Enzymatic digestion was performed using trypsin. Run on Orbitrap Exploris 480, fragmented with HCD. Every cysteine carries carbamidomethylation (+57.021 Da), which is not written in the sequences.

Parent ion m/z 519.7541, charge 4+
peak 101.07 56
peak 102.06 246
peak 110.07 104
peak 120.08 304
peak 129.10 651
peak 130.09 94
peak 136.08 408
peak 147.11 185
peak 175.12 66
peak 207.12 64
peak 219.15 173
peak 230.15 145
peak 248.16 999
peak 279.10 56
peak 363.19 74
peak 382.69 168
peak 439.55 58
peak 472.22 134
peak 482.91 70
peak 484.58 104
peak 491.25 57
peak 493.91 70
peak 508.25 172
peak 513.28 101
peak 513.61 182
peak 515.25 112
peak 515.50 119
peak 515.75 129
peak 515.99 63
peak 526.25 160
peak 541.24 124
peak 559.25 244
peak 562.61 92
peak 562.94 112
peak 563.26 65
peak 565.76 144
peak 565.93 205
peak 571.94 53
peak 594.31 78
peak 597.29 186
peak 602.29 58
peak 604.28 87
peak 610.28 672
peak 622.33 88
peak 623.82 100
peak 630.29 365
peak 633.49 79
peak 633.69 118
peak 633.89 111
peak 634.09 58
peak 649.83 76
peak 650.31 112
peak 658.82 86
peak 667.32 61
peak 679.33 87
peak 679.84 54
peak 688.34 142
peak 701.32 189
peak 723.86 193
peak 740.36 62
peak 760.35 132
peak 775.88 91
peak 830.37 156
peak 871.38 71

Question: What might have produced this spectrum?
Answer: DRAESAAEKTKEYAYDTK [high, 99%]

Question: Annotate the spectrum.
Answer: immonium E 102.06; y1-H2O 129.10; y1-NH3 130.09; immonium Y 136.08; y1 147.11; y2-H2O 230.15; y2 248.16; YD internal 279.10; y3 363.19; b12 3+ 439.55; b4 472.22; y12 3+ 482.91; b13 3+ 493.91; precursor-H2O 4+ 515.25; precursor-NH3 4+ 515.50; precursor-NH3 4+ 13C 515.75; y4 526.25; b5-H2O 541.24; b5 559.25; b15 3+ 571.94; b11 2+ 594.31; y5 597.29; y16 3+ 602.29; b16 3+ 610.28; y10 2+ 623.82; b6 630.29; b12-H2O 2+ 649.83; b12-NH3 2+ 650.31; b12 2+ 658.82; y11 2+ 688.34; b7 701.32; y12 2+ 723.86; b13 2+ 740.36; y6 760.35; b14 2+ 775.88; b8 830.37; y7-H2O 871.38